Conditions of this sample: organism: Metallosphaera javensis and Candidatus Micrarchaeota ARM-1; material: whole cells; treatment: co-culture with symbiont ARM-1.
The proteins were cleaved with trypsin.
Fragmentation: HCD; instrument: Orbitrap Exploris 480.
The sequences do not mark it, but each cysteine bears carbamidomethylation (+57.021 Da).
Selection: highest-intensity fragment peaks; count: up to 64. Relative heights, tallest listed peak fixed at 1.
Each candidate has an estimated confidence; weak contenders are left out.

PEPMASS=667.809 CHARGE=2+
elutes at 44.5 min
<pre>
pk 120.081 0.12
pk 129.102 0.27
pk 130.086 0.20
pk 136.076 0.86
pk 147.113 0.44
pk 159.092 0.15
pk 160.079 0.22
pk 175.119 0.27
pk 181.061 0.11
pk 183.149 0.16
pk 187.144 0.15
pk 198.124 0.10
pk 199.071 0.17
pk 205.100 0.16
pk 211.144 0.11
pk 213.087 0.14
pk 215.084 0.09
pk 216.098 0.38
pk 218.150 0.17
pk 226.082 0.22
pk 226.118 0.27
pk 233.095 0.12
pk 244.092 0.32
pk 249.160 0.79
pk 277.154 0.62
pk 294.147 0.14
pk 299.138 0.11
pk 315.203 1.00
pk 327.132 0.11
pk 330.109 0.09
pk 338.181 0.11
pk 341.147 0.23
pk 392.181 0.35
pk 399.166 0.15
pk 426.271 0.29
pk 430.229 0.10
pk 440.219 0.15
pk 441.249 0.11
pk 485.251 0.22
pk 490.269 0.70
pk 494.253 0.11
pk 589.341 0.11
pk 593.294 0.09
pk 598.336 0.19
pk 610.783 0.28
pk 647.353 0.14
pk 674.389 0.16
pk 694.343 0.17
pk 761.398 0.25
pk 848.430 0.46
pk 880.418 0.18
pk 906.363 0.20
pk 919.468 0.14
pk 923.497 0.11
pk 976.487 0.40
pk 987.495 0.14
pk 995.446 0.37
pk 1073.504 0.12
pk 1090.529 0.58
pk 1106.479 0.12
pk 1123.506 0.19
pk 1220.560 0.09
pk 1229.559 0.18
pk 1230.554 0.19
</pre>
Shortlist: {"MTDPDWVPVM[Oxidation]K": "confident, 99%"}
Modifications: oxidation on M10
Elemental formula: C59H91N13O18S2
Cleavages seen: 6 of 10
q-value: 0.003
Stretches of unproven order: M1-T2, P4-W6, P8-V9
Identified fragments: 129.102 y(1)-H2O+; 130.086 y(1)-NH3+; 147.113 y(1)+; 159.092 W immonium; 205.100 a(2)+; 215.084 b(2)-H2O+; 233.095 b(2)+; 294.147 y(2)+; 330.109 b(3)-H2O+; 426.271 y(4)-CH4SO+; 485.251 y(8)-H2O++; 490.269 y(4)+; 494.253 y(8)++; 589.341 y(5)+; 923.497 y(8)-CH4SO+; 987.495 y(8)+
Further peaks fit a co-eluting peptide: LPQDWTYDPAK (2+, m/z 667.33): 211.144 b(2)+; 218.150 y(2)+; 315.203 y(3)+; 430.229 y(4)+; 593.294 y(5)+; 694.343 y(6)+; 880.418 y(7)+; 995.446 y(8)+; 1123.506 y(9)+; 1220.560 y(10)+